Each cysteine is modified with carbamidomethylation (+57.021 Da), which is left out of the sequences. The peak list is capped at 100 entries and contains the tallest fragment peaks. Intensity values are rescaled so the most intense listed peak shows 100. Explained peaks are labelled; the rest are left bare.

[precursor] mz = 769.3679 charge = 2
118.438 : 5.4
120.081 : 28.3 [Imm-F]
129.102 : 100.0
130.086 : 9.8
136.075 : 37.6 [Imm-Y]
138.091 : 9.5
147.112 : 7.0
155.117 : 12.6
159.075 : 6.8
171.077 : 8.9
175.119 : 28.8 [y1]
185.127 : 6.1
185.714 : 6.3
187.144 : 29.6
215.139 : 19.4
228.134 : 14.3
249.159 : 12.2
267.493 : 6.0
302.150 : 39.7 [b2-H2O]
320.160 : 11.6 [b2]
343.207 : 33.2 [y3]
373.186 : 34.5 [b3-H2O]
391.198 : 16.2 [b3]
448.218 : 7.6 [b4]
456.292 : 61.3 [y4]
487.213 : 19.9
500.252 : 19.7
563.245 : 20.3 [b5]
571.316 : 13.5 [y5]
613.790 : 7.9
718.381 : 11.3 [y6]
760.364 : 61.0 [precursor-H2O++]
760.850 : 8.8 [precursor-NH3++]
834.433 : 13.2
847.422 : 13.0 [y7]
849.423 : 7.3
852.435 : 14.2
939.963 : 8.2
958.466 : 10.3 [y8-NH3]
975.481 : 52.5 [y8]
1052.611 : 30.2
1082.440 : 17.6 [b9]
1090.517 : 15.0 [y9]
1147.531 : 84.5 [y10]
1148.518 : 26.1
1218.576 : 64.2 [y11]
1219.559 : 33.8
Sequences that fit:
1. [Formyl]-YKAGDQEFDLPAR, fairly confident, 90%
Modified residues: formylation on the N-terminus
Molecular formula: C68H100N18O23
Mass error: +0.2 ppm
Explained intensity: 61%
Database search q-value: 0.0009
From protein: Dipeptidyl-peptidase (SAMN05444388_103407, A0A1M5LBB3)
Position in protein: 602-614
Stretches of unproven order: Y1-K2, P11-A12

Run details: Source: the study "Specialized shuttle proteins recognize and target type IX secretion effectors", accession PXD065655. Sample organism: Flavobacterium johnsoniae. Sample conditions: strain: CJ1827 (streptomycin-resistant derivative of ATCC 17061); material: cell lysate; medium: Casitone Yeast Extract (CYE); extract: anti-GFP co-immunoprecipitation after DSSO cross-linking. Proteins were subjected to digestion with trypsin. MS instrument: Q Exactive Plus. Fragment m/z values are singly charged equivalents where a charge could be assigned, and as recorded otherwise.